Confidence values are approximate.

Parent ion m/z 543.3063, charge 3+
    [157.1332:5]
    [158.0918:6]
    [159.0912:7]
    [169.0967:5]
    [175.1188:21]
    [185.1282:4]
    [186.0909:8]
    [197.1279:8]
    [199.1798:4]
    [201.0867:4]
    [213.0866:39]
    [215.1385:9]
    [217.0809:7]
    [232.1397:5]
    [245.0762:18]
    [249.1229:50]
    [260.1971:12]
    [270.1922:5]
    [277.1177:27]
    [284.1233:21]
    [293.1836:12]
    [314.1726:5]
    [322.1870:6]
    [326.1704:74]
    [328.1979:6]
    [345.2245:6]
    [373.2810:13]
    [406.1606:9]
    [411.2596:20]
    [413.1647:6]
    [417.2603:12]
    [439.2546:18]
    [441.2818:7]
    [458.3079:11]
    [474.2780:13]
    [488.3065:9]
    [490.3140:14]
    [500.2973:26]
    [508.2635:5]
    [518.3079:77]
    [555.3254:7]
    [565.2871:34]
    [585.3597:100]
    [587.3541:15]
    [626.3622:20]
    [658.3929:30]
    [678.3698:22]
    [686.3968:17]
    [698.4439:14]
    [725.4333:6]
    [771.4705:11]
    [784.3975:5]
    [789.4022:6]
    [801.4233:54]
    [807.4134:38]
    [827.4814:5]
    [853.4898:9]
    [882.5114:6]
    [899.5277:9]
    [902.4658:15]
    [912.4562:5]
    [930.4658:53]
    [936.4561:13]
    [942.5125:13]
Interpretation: RLFTPADEIPDLIK - confident, 99%
Bonds covered: 10 of 13
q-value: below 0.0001
Organism: Ruegeria pomeroyi
Neutral mass: 1626.897 Da
Stretches of unproven order: R1-L2, P5-A6, I13-K14
Ion assignments:
260.1971  y2
270.1922  b2
284.1233  PAD internal
293.1836  y5(2+)
326.1704  IPD internal
373.2810  y3
413.1647  PADE internal
417.2603  b3
439.2546  IPDL internal
488.3065  y4
490.3140  a4
500.2973  b4-H2O
518.3079  b4
585.3597  y5
686.3968  b6
698.4439  y6
784.3975  b7-NH3
801.4233  b7
827.4814  y7
902.4658  a8
912.4562  b8-H2O
930.4658  b8
942.5125  y8
Another precursor seems to contribute: KGAALNAVQIAELLGR (3+), giving y1 175.1188, y2 232.1397, b4 328.1979, y3 345.2245, b5 441.2818, y4 458.3079, b6 555.3254, y5 587.3541, b7 626.3622, b8 725.4333, y7 771.4705, b9 853.4898, y8 899.5277

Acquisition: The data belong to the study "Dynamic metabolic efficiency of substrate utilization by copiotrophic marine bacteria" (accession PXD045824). Species listed for the study: Alteromonas macleodii and Ruegeria pomeroyi DSS-3. Protein cleavage by trypsin. The mass spectrometer was Orbitrap Fusion.